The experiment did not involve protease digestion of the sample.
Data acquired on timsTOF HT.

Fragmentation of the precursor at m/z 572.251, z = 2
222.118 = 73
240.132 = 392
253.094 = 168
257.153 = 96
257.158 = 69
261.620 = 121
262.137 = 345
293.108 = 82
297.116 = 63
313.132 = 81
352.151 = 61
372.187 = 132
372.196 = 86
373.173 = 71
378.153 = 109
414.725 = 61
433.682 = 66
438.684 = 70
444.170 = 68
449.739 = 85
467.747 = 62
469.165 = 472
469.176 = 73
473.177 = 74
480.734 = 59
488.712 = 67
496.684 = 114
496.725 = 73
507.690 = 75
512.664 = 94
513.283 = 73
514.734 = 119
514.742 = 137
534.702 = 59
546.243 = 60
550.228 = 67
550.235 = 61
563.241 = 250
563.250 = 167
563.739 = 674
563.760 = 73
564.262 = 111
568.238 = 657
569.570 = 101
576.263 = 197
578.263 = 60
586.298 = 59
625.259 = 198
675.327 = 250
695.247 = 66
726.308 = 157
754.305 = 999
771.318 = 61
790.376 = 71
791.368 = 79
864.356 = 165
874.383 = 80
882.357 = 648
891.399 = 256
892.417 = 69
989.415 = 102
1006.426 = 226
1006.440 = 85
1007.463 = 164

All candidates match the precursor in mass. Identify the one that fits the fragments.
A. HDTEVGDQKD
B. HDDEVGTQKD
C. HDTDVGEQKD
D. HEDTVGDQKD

(C)

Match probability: 99%
Explained peaks: b7 754.305; p-NH3 2+ 563.739; b5 568.238; b8 882.357; b4 469.165; y2 262.137; y8 891.399; p-H2O 2+ 563.241; y6 675.327; y9 1006.426; b6 625.259; y5 576.263; b2 253.094; b8-H2O 864.356; a7 726.308; y3-H2O 372.187; y9-NH3 989.415; b6 2+ 313.132; y8-NH3 874.383; b9-H2O 2+ 496.725; y3-NH3 373.173; int QK 257.158; b5-H2O 550.228